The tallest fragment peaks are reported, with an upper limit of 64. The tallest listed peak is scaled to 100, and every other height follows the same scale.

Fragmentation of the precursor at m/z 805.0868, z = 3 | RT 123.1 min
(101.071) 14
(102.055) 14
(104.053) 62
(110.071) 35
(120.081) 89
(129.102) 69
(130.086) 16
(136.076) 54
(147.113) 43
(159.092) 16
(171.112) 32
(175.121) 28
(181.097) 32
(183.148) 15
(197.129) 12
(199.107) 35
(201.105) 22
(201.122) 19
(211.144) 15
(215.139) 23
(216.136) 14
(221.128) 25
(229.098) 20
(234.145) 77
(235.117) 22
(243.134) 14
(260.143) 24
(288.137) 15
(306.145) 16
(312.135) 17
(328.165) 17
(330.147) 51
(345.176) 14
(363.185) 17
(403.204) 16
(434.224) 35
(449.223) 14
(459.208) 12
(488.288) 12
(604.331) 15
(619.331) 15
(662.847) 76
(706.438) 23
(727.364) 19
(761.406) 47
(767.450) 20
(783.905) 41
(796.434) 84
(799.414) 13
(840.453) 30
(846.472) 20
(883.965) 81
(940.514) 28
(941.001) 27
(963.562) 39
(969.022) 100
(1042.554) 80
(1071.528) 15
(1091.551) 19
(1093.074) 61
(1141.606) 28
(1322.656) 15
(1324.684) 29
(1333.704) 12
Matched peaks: 147.113 y1 +K; 234.145 y2 +S; 363.185 y3 +E; 434.224 y4 +A; 604.331 y6 +AV; 1071.528 y11; 1324.684 y13 +PR; 662.847 y13(2+); 727.364 y14(2+) +E; 783.905 y15(2+) +L; 840.453 y16(2+) +L; 883.965 y17(2+) +S; 940.514 y18(2+) +L; 969.022 y19(2+) +G; 1042.554 y20(2+) +F; 1093.074 y21(2+) +T; 1141.606 y22(2+) +P; 761.406 y22(3+); 229.098 b2 +MP; 330.147 b3 +T; 129.102 y1-H2O; 130.086 y1-NH3; 216.136 y2-H2O; 345.176 y3-H2O; 312.135 b3-H2O; 459.208 b4-H2O; 201.105 a2; 799.414 prec-NH3(3+); 171.112 GL internal; 181.097 PT-H2O internal; 199.107 PT internal; 201.122 LS internal; 215.139 LE-CO internal; 243.134 LE internal; 306.145 TFG internal; 102.055 imm. E; 104.053 imm. M; 120.081 imm. F
Best hit: MPTFGLSLLEPRPSGPEAVAESK
Conf.: 99%
Runners-up: -
Elemental formula: C107H173N27O34S
Intensity explained: 70%
Backbone bonds with an ion: 16 of 22
Protein match: Periaxin (Prx, O55103)
Protein positions: 393-415
Observed mass: 2412.239 Da

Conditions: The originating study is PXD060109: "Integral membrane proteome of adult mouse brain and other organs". Species: Mus musculus. Sample details: genotype: wild type; material: lung; extract: integral membrane fraction (carbonate-extracted); time: adult. The proteins were cleaved with trypsin.